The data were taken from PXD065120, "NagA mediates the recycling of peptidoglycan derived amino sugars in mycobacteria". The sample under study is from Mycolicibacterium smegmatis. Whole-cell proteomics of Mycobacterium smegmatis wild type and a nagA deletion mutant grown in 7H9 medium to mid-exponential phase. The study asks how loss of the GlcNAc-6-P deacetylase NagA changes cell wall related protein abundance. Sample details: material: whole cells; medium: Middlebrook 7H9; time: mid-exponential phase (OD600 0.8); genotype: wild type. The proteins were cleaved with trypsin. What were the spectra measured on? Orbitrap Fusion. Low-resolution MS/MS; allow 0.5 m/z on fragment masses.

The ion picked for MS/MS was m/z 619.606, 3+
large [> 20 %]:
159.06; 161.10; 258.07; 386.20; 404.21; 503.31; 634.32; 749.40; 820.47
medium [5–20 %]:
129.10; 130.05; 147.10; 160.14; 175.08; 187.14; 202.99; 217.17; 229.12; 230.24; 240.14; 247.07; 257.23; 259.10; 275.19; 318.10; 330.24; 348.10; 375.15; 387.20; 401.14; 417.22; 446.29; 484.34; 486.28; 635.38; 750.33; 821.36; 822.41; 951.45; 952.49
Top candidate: GMWAMTDLMADMVEQK
Estimated confidence: high
Mods: none
Backbone bonds with an ion: 10 of 15
Protein match: Malate synthase G (glcB, I7FMS9)
Location: 517-532
Annotation: W immonium at 159.06; y2-NH3 at 258.07; y7 at 820.47; y3-H2O at 386.20; y4 at 503.31; y6 at 749.40; y5 at 634.32; y3 at 404.21; a2 at 161.10; b3 at 375.15; y2 at 275.19; y7 isotope at 821.36; y2-H2O at 257.23; y1-H2O at 129.10; b4 at 446.29; y8 at 951.45; y5 isotope at 635.38; y6 isotope at 750.33; y1 at 147.10; y4-NH3 at 486.28; y8 isotope at 952.49